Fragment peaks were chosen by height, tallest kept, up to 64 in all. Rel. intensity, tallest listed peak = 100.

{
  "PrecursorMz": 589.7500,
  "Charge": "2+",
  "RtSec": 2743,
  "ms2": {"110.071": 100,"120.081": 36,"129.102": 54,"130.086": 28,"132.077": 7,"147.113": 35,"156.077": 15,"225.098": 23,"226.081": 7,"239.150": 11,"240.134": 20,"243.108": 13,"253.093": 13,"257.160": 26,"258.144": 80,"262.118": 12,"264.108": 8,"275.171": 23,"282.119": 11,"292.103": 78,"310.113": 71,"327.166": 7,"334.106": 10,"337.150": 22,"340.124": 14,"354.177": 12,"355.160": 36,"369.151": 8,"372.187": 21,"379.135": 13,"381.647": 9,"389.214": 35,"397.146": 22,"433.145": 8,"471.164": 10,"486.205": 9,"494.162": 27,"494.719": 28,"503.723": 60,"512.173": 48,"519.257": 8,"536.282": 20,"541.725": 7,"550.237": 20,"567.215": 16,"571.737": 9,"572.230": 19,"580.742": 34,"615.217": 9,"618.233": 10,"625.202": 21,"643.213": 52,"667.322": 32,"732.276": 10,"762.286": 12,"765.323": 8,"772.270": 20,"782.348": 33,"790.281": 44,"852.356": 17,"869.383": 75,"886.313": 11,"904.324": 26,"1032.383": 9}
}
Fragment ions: 147.113 is y1, 275.171 is y2, 389.214 is y3, 536.282 is y4, 667.322 is y5, 782.348 is y6, 869.383 is y7, 503.723 is y8^2+, 310.113 is b3, 397.146 is b4, 512.173 is b5, 643.213 is b6, 790.281 is b7, 904.324 is b8, 1032.383 is b9, 129.102 is y1-18, 130.086 is y1-17, 257.160 is y2-18, 258.144 is y2-17, 372.187 is y3-17, 519.257 is y4-17, 765.323 is y6-17, 852.356 is y7-17, 494.719 is y8-18^2+, 292.103 is b3-18, 379.135 is b4-18, 494.162 is b5-18, 625.202 is b6-18, 772.270 is b7-18, 886.313 is b8-18, 282.119 is a3, 369.151 is a4, 615.217 is a6, 762.286 is a7, 580.742 is p-18^2+, 225.098 is int(HS), 243.108 is int(NQ), 253.093 is int(DH), 262.118 is int(FN), 334.106 is int(SDM), 340.124 is int(DHS), 471.164 is int(HSDM), 110.071 is imm H, 120.081 is imm F
Top hit: GDHSDMFNQK (very strong)
Mods: none
Chemical formula: C48H71N15O18S
Monoisotopic mass: 1177.4822 Da
Mass error: +2.7 ppm
Share of listed intensity explained: 84%
Neutral mass: 1177.485 Da

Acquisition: The sample was sourced from Homo sapiens. Fragmentation method: HCD.